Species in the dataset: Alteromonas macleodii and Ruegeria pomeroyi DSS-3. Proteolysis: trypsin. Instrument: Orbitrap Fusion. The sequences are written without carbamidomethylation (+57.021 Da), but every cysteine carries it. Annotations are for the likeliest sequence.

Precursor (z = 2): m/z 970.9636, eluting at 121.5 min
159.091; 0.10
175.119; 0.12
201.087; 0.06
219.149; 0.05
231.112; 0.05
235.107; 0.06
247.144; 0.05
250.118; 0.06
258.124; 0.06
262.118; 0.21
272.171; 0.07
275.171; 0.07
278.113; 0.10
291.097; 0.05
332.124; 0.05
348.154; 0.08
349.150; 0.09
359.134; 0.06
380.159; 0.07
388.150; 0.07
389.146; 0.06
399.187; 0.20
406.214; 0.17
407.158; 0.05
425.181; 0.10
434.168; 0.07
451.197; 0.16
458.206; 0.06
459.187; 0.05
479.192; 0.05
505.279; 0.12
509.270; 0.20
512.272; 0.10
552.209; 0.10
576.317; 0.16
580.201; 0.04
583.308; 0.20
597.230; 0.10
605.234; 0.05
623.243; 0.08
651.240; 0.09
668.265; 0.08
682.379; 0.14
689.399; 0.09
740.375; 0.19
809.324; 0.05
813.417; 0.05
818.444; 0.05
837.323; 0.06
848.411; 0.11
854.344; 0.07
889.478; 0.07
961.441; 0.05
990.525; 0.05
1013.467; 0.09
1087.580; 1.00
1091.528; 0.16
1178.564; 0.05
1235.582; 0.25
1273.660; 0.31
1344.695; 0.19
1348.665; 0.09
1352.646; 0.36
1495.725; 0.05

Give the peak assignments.
275.171 y3 | 406.214 y4 | 505.279 y5 | 576.317 y6 | 689.399 y7 | 818.444 y8 | 889.478 y9 | 990.525 y10 | 1087.580 y11 | 1273.660 y12 | 1344.695 y13 | 434.168 b4 | 597.230 b5 | 668.265 b6 | 854.344 b7 | 580.201 b5-NH3 | 651.240 b6-NH3 | 837.323 b7-NH3 | 349.150 int(NYA) | 399.187 int(PTAE) | 425.181 int(FNY) | 512.272 int(PTAEI) | 583.308 int(PTAEIA) | 159.091 immonium W

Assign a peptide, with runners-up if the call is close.
GDFNYAWPTAEIAVMGAK 0.99

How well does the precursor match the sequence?
theoretical_mz=970.9642; error=-0.6 ppm.

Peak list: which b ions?
b4, b5, b6 and b7.

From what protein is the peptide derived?
Propionyl-CoA carboxylase beta chain (pccB, Q5LUG0, Ruegeria pomeroyi), residues 416 to 433.

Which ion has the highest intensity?
m/z 1087.580 = y11; the last 11 residues (PTAEIAVMGAK), charge 1+.